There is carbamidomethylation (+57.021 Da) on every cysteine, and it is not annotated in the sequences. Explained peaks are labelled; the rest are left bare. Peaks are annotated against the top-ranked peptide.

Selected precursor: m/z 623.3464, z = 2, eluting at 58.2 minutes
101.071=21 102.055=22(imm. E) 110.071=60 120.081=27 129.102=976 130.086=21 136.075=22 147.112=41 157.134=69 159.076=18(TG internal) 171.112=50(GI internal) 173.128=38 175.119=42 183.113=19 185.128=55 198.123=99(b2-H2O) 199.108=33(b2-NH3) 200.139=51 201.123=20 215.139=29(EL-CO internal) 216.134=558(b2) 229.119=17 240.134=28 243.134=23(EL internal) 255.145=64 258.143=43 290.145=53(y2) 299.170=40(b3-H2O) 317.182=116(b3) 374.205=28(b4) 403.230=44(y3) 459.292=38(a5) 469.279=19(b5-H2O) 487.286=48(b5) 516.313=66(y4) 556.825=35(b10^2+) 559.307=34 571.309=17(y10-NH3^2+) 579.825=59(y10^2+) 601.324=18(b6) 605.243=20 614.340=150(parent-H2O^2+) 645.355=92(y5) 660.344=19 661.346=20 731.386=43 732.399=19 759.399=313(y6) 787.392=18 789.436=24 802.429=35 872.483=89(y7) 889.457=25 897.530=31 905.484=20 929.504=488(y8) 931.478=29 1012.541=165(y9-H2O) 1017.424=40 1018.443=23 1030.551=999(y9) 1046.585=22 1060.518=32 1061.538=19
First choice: SKTGINELLRD (0.99)
Mods: none
Calculated monoisotopic mass: 1244.6725 Da
Matched intensity: 64%
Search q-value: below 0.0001
Stretches of unproven order: none

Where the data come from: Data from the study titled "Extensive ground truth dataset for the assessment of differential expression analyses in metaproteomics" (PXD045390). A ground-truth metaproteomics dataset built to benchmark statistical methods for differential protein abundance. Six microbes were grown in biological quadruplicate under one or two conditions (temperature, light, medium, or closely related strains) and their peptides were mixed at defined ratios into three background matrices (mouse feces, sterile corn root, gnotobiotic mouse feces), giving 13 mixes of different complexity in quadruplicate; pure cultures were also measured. FASP (pure cultures, matrix 1) or S-Trap (matrices 2, 3) lysis and tryptic digestion, C18 desalting; peptides mixed at defined ratios; 1 µg on 75 cm C18 nanoLC, 140 min gradient, Orbitrap Exploris 480 DDA top15. Proteins were digested with trypsin. Peptides were fragmented with HCD and the spectra were recorded on Orbitrap Exploris 480.